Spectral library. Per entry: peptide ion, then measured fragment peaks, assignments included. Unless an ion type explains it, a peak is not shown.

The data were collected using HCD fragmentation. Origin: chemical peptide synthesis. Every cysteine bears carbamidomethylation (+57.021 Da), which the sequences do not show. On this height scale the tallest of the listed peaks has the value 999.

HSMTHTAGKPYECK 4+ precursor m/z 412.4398
110.071 : 999 "imm. H" / 129.065 : 41 "int(AG)" / 129.102 : 407 "y1-H2O" / 130.086 : 48 "y1-NH3" / 133.042 : 36 "imm. C(cam)" /
136.075 : 47 "imm. Y" / 145.097 : 42 "int(TA-CO)" / 147.113 : 50 "y1" / 173.093 : 29 "int(TA)" / 186.123 : 100 "int(GK)" /
197.101 : 31 "a2" / 225.098 : 134 "b2" / 233.127 : 98 "int(PY-CO)" / 239.113 : 56 "int(TH)" / 261.123 : 66 "int(PY)" /
289.132 : 46 "y2-H2O" / 297.625 : 48 "b5^2+" / 307.142 : 201 "y2" / 339.144 : 34 "b6-H2O^2+" / 348.655 : 51 "y5^2+" /
356.135 : 28 "b3" / 390.165 : 80 "int(PYE)" / 418.172 : 95 "y3-H2O" / 436.184 : 31 "y3" / 439.175 : 72 "b4-H2O" /
457.185 : 63 "b4" / 599.253 : 53 "y4" / 696.302 : 98 "y5"
Assignment confidence: 99%